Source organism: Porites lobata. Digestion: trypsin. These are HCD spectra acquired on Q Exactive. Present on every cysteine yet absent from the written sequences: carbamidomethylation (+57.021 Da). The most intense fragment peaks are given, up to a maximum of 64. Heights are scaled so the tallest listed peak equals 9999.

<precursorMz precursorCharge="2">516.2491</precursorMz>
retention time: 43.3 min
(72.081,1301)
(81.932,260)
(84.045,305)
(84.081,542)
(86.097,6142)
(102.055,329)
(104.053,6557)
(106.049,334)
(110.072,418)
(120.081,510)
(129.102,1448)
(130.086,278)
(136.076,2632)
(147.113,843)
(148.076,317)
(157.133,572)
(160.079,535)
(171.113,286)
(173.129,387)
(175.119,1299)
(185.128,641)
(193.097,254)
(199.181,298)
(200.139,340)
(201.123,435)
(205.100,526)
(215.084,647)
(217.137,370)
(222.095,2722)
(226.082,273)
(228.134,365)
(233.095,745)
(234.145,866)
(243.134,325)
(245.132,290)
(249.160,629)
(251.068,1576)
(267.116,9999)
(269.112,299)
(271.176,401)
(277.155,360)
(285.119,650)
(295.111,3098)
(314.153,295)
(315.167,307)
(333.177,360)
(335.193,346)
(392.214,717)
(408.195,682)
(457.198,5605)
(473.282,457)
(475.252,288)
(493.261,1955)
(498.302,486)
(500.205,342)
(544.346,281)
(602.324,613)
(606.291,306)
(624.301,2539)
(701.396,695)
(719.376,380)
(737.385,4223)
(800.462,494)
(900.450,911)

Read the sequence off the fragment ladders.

Precursor (2+) at m/z 516.2491: neutral mass 1030.484 Da.

y ladder, read from the C-terminal end, beginning with water plus a proton (19.018):
y1 147.113: +128.095 = K
y2 234.145: +87.032 = S
y3 335.193: +101.048 = T
y4 392.214: +57.021 = G
y5 493.261: +101.047 = T
y6 624.301: +131.040 = M
y7 737.385: +113.084 = L/I
y8 900.450: +163.065 = Y
From the end of the y ladder to the whole peptide (MH+): 131.04 = M

The b ladder begins at 1.007 (a proton) and is read from the N-terminus:
b2 295.111: +294.104 = a gap that may be F + M(+15.99), or M + Y (this step gives no order)
b3 408.195: +113.084 = L/I

The matching peptide is MYLMTGTSK; 1030.483 Da is its calculated mass. The masses do not tell L from I, so that choice is not read from the ladders.

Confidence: firm
Assigned peaks: 147.113 [y1]; 234.145 [y2]; 335.193 [y3]; 392.214 [y4]; 493.261 [y5]; 624.301 [y6]; 737.385 [y7]; 900.450 [y8]; 295.111 [b2]; 408.195 [b3]; 129.102 [y1-H2O]; 130.086 [y1-NH3]; 475.252 [y5-H2O]; 606.291 [y6-H2O]; 719.376 [y7-H2O]; 267.116 [a2]; 205.100 [MT-CO internal]; 215.084 [MT-H2O internal]; 217.137 [LM-CO internal]; 233.095 [MT internal]; 245.132 [LM internal]; 249.160 [YL-CO internal]; 277.155 [YL internal]; 84.081 [imm. K-NH3]; 86.097 [imm. L/I]; 104.053 [imm. M]; 136.076 [imm. Y]